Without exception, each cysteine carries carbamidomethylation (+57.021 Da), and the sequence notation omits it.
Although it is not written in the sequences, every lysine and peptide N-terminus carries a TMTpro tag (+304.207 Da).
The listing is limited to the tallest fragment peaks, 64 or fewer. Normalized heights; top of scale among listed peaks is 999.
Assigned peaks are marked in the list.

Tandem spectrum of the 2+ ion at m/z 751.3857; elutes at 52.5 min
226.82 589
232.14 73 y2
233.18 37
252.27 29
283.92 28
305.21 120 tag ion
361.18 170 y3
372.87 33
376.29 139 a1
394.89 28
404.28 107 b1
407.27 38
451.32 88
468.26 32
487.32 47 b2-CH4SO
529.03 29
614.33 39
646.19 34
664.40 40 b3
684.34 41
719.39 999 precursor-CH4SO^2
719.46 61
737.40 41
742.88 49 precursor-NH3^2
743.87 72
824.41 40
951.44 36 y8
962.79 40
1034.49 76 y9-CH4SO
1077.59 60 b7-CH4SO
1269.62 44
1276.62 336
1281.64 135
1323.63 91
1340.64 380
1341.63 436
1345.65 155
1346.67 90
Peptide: VM(ox)LQAYDEGR (prob. 90%)
Formula: C58[13C]7H105N15[15N]2O21S; Precursor mass error: +0.1 ppm; Explained intensity: 39%; Backbone bonds with an ion: 5 of 9; Stretches of unproven order: Q4-D7, G9-R10

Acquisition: Peptides were generated by digestion with trypsin. Instrument of acquisition: Orbitrap Fusion Lumos.